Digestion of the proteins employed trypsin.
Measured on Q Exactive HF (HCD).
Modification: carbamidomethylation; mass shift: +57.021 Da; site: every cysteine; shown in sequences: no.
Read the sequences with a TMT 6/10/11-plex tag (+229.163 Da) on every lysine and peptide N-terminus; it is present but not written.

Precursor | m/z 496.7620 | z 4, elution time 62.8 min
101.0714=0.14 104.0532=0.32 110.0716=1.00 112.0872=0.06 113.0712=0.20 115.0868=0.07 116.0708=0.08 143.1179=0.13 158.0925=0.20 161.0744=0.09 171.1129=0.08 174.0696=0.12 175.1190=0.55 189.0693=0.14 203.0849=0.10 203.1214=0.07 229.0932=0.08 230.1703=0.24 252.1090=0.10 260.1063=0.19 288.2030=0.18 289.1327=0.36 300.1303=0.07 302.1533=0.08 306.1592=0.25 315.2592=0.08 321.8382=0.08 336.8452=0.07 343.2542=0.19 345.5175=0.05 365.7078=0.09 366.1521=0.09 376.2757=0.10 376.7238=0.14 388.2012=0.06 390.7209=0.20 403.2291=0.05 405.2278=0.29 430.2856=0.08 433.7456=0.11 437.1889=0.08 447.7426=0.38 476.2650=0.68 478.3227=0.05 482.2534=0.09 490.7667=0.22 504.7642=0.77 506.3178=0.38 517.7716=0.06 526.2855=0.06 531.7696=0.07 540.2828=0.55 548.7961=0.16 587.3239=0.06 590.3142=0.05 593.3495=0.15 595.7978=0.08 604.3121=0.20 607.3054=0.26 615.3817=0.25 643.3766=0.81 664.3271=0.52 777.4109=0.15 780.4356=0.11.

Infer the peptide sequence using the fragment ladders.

Since the precursor at m/z 496.7620 has charge 4+, its neutral mass is 1983.019 Da.

y ladder, read from the C-terminal end, beginning with water plus a proton (19.018):
y1 175.1190: +156.1012 = R
y2 306.1592: +131.0402 = M
y3 405.2278: +99.0686 = V
y4 476.2650: +71.0372 = A
y5 607.3054: +131.0404 = M
y6 664.3271: +57.0217 = G
y7 777.4109: +113.0838 = L/I
Going from the last y ion to the whole peptide (MH+): 1206.62 = residues not identified by this step

b series, read from the N-terminus, starting from a proton (1.007):
b1 343.2542: +342.2469 = L/I with the terminal +229.16
b2 506.3178: +163.0636 = Y
b3 643.3766: +137.0588 = H
b4 780.4356: +137.0590 = H

Joining the ladders at b 780.4356 and y 777.4109: 427.19 = residues not identified by this step

Reading, N- to C-terminus: LYHH(427.19 Da)LGMAVMR (unresolved stretches are given as masses). L = Leu or Ile.

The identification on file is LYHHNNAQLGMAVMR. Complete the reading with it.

NNAQ weighs 427.182, for the gap of 427.19.
Total: 1983.013 Da calculated, 1983.019 Da from the precursor.

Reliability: 0.99
Assigned peaks:
y_1 175.1190
y_2 306.1592
y_3 405.2278
y_4 476.2650
y_5 607.3054
y_6 664.3271
y_7 777.4109
b_1 343.2542
b_2 506.3178
b_3 643.3766
b_4 780.4356
b_4++ 390.7209
b_5++ 447.7426
b_6++ 504.7642
b_6+++ 336.8452
b_7++ 540.2828
b_8++ 604.3121
y_1-NH3 158.0925
y_2-NH3 289.1327
y_3-NH3 388.2012
b_7-NH3++ 531.7696
b_8-NH3++ 595.7978
a_1 315.2592
a_2 478.3227
a_3 615.3817
LG-CO internal 143.1179
GM-CO internal 161.0744
LG internal 171.1129
GM internal 189.0693
MA internal 203.0849
NN internal 229.0932
HN internal 252.1090
GMA internal 260.1063
NNA internal 300.1303
LGM internal 302.1533
HNN internal 366.1521
HNNA internal 437.1889
immonium Q 101.0714
immonium M 104.0532
immonium H 110.0716
immonium R-NH3 112.0872
cleaved tag 230.1703